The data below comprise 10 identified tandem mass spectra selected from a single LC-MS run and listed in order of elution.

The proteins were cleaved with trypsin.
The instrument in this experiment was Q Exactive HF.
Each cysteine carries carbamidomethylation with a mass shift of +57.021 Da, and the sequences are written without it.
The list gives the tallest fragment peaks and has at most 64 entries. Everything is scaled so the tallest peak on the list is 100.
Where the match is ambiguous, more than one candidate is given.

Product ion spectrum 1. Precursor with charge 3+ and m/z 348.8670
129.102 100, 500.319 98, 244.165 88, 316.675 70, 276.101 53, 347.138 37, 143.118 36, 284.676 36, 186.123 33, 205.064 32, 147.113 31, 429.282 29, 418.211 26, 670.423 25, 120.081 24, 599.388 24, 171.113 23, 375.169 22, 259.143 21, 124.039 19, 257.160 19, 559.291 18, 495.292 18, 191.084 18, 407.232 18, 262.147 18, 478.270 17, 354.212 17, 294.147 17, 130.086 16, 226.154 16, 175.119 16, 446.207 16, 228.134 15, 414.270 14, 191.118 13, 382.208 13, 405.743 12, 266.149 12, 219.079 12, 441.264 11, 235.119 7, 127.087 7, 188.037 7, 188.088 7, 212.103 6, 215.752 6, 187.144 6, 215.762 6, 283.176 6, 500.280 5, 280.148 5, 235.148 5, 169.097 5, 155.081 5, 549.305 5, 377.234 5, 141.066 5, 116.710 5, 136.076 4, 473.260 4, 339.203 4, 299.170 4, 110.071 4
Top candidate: VAGM[+15.9949]AVAGKPK
Probability correct: 99%
Modified residues: oxidation on M4; Calculated monoisotopic mass: 1043.5798 Da; Explained intensity: 57%; Backbone bonds with an ion: 9 of 10; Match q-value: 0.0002
Peak annotations: 129.102 (y1-H2O), 130.086 (y1-NH3), 143.118 (a2), 147.113 (y1), 171.113 (b2), 226.154 (y2-H2O), 228.134 (b3), 244.165 (y2), 257.160 (int AGK), 276.101 (int AGM[+15.9949]), 283.176 (int GKP), 299.170 (int AVAG), 347.138 (int AGM[+15.9949]A), 354.212 (int AGKP), 375.169 (b4), 382.208 (b5-CH4SO), 418.211 (a5), 429.282 (y4), 441.264 (y10-CH4SO++), 446.207 (b5), 473.260 (y10++), 500.319 (y5), 599.388 (y6), 670.423 (y7)

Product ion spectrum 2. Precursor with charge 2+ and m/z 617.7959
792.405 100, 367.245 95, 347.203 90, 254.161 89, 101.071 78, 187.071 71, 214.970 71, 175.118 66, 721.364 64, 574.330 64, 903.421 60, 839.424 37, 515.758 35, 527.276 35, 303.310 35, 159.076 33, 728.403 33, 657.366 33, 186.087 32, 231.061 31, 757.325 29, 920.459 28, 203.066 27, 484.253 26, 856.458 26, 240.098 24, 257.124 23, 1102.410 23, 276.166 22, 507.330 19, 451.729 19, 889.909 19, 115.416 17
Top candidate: GEQQAM[+15.9949]QVATR
Probability correct: 99%
Modified residues: oxidation on M6; Calculated monoisotopic mass: 1233.5772 Da; Explained intensity: 54%; Backbone bonds with an ion: 8 of 10; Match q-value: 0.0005
Peak annotations: 101.071 (immonium Q), 159.076 (a2), 175.118 (y1), 187.071 (b2), 257.124 (int QQ), 276.166 (y2), 347.203 (y3), 451.729 (y8-H2O++), 515.758 (y9-H2O++), 574.330 (y5), 657.366 (y6-CH4SO), 721.364 (y6), 728.403 (y7-CH4SO), 792.405 (y7), 856.458 (y8-CH4SO), 920.459 (y8)

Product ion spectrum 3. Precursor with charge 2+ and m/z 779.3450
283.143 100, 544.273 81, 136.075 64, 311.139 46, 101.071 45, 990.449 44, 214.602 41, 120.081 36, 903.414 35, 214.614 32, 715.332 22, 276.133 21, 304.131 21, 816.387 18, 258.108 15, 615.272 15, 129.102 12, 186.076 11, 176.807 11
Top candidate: YFQESSTGNPNADK
Probability correct: 90%
Modified residues: none; Calculated monoisotopic mass: 1556.6743 Da; Explained intensity: 83%; Backbone bonds with an ion: 6 of 13; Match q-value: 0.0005
Peak annotations: 101.071 (immonium Q), 120.081 (immonium F), 129.102 (y1-H2O), 136.075 (immonium Y), 258.108 (int QE), 276.133 (int FQ), 283.143 (a2), 311.139 (b2), 544.273 (y5), 615.272 (y12-H2O++), 715.332 (y7), 816.387 (y8), 903.414 (y9), 990.449 (y10)

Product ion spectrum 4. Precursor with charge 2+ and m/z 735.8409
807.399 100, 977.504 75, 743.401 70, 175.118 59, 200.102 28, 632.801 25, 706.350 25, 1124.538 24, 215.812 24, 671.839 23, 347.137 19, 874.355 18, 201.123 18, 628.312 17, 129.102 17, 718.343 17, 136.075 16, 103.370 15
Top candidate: AAGM[+15.9949]M[+15.9949]GLTAEMLSR
Probability correct: 90%
Modified residues: oxidation on M4 and oxidation on M5; Calculated monoisotopic mass: 1469.6677 Da; Explained intensity: 59%; Backbone bonds with an ion: 6 of 13; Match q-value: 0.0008
Peak annotations: 175.118 (y1), 200.102 (b3), 201.123 (int LS), 347.137 (b4), 706.350 (y6), 807.399 (y7), 977.504 (y9), 1124.538 (y10)

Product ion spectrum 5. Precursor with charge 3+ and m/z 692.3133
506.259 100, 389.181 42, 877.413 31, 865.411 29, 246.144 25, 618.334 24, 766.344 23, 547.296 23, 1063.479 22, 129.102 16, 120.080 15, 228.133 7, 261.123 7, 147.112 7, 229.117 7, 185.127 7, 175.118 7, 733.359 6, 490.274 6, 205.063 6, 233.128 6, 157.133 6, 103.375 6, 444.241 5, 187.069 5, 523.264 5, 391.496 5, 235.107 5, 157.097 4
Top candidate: ANSHIDGAVM[+15.9949]GEGSDAGPFAR
Probability correct: 99%
Modified residues: oxidation on M10; Calculated monoisotopic mass: 2073.9174 Da; Explained intensity: 47%; Backbone bonds with an ion: 10 of 20; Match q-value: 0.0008
Peak annotations: 120.080 (immonium F), 175.118 (y1), 187.069 (int GE), 205.063 (int M[+15.9949]G), 228.133 (int GAV), 229.117 (int ID), 490.274 (y4), 523.264 (b5), 547.296 (y5), 618.334 (y6), 733.359 (y7), 766.344 (b8), 865.411 (b9), 877.413 (y9), 1063.479 (y11)

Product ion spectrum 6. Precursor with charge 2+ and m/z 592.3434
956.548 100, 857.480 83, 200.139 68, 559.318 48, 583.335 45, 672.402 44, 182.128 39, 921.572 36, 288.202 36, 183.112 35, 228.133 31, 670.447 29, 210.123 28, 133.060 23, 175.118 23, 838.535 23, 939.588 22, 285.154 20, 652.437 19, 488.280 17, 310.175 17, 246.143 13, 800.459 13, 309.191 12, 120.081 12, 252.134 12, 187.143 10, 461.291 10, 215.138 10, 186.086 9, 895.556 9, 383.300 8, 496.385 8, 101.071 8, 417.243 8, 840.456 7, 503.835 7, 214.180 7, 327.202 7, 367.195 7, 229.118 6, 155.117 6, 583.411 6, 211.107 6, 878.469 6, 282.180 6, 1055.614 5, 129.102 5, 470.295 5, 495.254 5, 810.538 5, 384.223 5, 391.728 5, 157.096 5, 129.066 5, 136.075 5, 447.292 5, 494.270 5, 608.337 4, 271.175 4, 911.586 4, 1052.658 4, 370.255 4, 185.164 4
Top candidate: QVVGQLAAEIR
Probability correct: 99%
Modified residues: none; Calculated monoisotopic mass: 1182.6721 Da; Explained intensity: 63%; Backbone bonds with an ion: 10 of 10; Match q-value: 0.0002
Peak annotations: 101.071 (a1), 129.102 (int VG-CO), 157.096 (int VG), 175.118 (y1), 186.086 (int GQ), 200.139 (a2), 210.123 (b2-H2O), 211.107 (b2-NH3), 228.133 (b2), 271.175 (y2-NH3), 285.154 (int VGQ), 288.202 (y2), 309.191 (b3-H2O), 310.175 (b3-NH3), 327.202 (b3), 367.195 (b4-NH3), 384.223 (b4), 391.728 (y7-H2O++), 417.243 (y3), 488.280 (y4), 494.270 (b5-H2O), 495.254 (b5-NH3), 559.318 (y5), 583.335 (precursor-H2O++), 608.337 (b6-NH3), 672.402 (y6), 800.459 (y7), 840.456 (y8-NH3), 857.480 (y8), 878.469 (b9-H2O), 956.548 (y9), 1055.614 (y10)

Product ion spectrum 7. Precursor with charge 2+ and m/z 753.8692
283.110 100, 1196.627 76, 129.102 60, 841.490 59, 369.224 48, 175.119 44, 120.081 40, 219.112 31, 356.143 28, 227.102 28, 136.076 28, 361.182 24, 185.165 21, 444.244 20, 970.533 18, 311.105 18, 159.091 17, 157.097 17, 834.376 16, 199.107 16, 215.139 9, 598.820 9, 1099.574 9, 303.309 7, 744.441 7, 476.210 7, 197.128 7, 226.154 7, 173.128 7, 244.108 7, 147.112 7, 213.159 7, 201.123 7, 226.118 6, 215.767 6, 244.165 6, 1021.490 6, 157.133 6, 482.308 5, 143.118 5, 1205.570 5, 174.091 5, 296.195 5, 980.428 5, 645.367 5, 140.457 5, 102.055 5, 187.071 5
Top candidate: M[+15.9949]YPEEPVYLPPR
Probability correct: 99%
Modified residues: oxidation on M1; Calculated monoisotopic mass: 1505.7225 Da; Explained intensity: 58%; Backbone bonds with an ion: 9 of 11; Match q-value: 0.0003
Peak annotations: 102.055 (immonium E), 136.076 (immonium Y), 175.119 (y1), 197.128 (int PV), 199.107 (int PE-CO), 227.102 (int PE), 283.110 (a2), 311.105 (b2), 356.143 (int PEE), 369.224 (y3), 482.308 (y4), 598.820 (y10++), 645.367 (y5), 744.441 (y6), 841.490 (y7), 970.533 (y8), 1099.574 (y9), 1196.627 (y10)

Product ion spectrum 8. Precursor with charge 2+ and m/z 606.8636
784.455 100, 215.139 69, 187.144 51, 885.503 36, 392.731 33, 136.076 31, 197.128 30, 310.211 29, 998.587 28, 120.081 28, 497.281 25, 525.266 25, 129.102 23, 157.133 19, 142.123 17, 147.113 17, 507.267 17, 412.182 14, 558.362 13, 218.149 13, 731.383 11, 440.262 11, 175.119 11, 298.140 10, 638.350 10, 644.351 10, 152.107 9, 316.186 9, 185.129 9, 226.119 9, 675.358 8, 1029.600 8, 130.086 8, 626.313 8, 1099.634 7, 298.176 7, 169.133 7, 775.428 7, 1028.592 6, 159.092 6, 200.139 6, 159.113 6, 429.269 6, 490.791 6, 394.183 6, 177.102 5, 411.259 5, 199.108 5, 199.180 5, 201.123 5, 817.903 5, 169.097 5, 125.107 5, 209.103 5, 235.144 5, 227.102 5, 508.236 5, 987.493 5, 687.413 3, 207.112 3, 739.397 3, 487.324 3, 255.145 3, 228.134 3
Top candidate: LTLTPEANIIK
Probability correct: 99%
Modified residues: none; Calculated monoisotopic mass: 1211.7125 Da; Explained intensity: 62%; Backbone bonds with an ion: 7 of 10; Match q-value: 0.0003
Peak annotations: 129.102 (y1-H2O), 130.086 (y1-NH3), 147.113 (y1), 187.144 (a2), 197.128 (b2-H2O), 199.108 (int TP), 200.139 (int NI-CO), 215.139 (b2), 227.102 (int PE), 228.134 (int NI), 298.140 (int PEA), 298.176 (int TLT-H2O), 310.211 (b3-H2O), 316.186 (int TLT), 392.731 (y7++), 411.259 (b4-H2O), 412.182 (int PEAN), 429.269 (b4), 487.324 (y4), 490.791 (y9-H2O++), 525.266 (int PEANI), 558.362 (y5), 638.350 (int PEANII), 784.455 (y7), 885.503 (y8), 998.587 (y9), 1099.634 (y10)

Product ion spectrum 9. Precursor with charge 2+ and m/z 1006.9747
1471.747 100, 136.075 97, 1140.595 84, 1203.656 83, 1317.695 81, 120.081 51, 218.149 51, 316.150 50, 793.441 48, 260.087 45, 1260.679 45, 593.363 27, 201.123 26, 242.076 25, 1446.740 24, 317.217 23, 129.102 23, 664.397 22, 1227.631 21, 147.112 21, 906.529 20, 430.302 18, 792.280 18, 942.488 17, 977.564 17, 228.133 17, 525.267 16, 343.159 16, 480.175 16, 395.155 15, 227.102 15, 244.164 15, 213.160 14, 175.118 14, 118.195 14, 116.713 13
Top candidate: DSGYGSEGGPEALEAYLVAK
Probability correct: 99%
Modified residues: none; Calculated monoisotopic mass: 2011.9375 Da; Explained intensity: 63%; Backbone bonds with an ion: 15 of 19; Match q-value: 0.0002
Peak annotations: 129.102 (y1-H2O), 136.075 (immonium Y), 147.112 (y1), 201.123 (y2-NH3), 213.160 (int LV), 218.149 (y2), 227.102 (int PE), 242.076 (b3-H2O), 260.087 (b3), 317.217 (y3), 430.302 (y4), 480.175 (b5), 593.363 (y5), 664.397 (y6), 792.280 (b9-H2O), 793.441 (y7), 906.529 (y8), 977.564 (y9), 1203.656 (y11), 1260.679 (y12), 1317.695 (y13), 1446.740 (y14)
Further peaks fit a co-eluting peptide: SLDINPFSPIGVDEQQVR/2 at m/z 1007.52, with 175.118 (y1), 316.150 (b3), 1140.595 (y10), 1227.631 (y11), 1471.747 (y13)

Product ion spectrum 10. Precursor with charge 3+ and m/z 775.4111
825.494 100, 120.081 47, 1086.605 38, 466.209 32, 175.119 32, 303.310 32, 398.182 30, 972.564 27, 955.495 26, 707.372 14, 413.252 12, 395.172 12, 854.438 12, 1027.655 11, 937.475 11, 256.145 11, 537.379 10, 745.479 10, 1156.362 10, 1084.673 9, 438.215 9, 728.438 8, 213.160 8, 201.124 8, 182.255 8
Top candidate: DPVGPVAAFTPWNFPVNQIVR
Probability correct: 90%
Modified residues: none; Calculated monoisotopic mass: 2323.2113 Da; Explained intensity: 69%; Backbone bonds with an ion: 8 of 20; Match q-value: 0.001
Peak annotations: 120.081 (immonium F), 175.119 (y1), 213.160 (int IV), 398.182 (int PWN), 413.252 (y7++), 707.372 (b8), 728.438 (y6), 825.494 (y7), 854.438 (b9), 937.475 (b10-H2O), 955.495 (b10), 972.564 (y8), 1086.605 (y9)